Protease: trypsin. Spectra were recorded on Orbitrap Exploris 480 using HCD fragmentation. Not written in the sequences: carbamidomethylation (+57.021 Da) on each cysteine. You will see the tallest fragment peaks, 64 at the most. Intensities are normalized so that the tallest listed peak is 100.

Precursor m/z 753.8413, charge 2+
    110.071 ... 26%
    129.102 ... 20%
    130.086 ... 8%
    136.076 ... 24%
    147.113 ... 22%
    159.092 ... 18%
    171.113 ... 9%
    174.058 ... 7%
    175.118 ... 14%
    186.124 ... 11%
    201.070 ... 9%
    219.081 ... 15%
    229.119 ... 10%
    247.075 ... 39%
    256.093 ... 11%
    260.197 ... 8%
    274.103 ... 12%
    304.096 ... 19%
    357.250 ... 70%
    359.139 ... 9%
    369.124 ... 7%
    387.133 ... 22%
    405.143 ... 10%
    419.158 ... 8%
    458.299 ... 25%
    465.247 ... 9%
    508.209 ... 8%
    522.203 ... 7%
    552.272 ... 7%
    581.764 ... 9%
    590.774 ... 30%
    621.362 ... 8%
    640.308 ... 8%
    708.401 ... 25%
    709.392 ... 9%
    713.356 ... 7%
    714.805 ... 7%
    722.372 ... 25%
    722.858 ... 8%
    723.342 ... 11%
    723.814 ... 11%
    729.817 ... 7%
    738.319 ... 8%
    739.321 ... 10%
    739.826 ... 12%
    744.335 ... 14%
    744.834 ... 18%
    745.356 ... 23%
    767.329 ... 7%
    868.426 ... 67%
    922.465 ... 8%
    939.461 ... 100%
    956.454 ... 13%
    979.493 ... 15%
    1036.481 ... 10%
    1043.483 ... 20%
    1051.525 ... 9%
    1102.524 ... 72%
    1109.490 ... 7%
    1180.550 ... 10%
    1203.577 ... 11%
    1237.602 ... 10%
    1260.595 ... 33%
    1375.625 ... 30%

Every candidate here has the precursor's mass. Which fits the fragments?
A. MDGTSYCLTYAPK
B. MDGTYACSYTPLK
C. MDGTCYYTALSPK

Option B, MDGTYACSYTPLK. The matched b and y ions number 8 for A, 14 for B and 8 for C.

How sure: 0.90
Ion assignments:
m/z 147.113: y1
m/z 260.197: y2
m/z 357.250: y3
m/z 458.299: y4
m/z 621.362: y5
m/z 868.426: y7
m/z 939.461: y8
m/z 1102.524: y9
m/z 1203.577: y10
m/z 1260.595: y11
m/z 1375.625: y12
m/z 247.075: b2
m/z 304.096: b3
m/z 405.143: b4
m/z 129.102: y1-H2O
m/z 130.086: y1-NH3
m/z 387.133: b4-H2O
m/z 219.081: a2
m/z 744.834: parent-H2O++
m/z 256.093: int. DGT-H2O
m/z 274.103: int. DGT
m/z 136.076: immonium Y